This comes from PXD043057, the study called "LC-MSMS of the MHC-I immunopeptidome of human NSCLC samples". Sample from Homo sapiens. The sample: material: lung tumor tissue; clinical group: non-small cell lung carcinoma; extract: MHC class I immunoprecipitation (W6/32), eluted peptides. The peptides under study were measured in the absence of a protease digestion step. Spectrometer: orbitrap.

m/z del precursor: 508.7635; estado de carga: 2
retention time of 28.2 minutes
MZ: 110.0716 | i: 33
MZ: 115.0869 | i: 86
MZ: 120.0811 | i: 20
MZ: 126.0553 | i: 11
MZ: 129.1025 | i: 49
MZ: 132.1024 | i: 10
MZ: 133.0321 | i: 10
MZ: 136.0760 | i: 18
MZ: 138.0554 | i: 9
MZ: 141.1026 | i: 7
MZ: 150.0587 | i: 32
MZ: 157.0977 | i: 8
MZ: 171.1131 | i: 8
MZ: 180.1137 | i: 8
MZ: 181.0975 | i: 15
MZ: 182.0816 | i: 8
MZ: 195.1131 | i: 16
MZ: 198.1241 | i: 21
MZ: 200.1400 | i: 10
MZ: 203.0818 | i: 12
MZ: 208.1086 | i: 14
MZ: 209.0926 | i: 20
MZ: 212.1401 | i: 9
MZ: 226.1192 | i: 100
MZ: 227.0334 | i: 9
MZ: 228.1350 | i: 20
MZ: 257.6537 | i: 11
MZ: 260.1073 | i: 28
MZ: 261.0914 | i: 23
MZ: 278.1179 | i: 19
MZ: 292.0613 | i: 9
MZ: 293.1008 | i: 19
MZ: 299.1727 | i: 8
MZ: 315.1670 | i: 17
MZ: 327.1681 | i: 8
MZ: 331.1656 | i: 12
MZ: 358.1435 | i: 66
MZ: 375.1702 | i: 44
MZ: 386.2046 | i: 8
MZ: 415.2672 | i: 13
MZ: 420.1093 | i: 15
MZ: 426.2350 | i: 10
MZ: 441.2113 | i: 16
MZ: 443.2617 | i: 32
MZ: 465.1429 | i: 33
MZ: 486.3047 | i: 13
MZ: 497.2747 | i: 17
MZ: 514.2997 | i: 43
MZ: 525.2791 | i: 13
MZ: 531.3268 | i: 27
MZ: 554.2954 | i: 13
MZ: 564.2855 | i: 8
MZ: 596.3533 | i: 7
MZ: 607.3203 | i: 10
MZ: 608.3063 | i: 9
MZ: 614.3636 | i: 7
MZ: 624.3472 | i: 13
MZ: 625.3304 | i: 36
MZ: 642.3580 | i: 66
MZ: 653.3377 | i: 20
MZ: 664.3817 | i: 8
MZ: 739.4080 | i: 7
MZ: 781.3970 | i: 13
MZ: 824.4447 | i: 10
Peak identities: 150.0587 y1, 278.1179 y2, 375.1702 y3, 443.2617 b4, 514.2997 b5, 257.6537 b5++, 642.3580 b6, 739.4080 b7, 260.1073 y2-H2O, 261.0914 y2-NH3, 358.1435 y3-NH3, 198.1241 b2-H2O, 426.2350 b4-NH3, 497.2747 b5-NH3, 624.3472 b6-H2O, 625.3304 b6-NH3, 415.2672 a4, 486.3047 a5, 614.3636 a6, 299.1727 internal-NLA, 315.1670 internal-SNL, 386.2046 internal-SNLA
Potential peptides:
- KSNLAQPQM (firm)
Modifications: none
Formula: C42H73N13O14S
Mass error: +0.4 ppm
Explained intensity: 41%
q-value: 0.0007
Taxon: Homo sapiens
Residues whose order the peaks leave open: K1-L4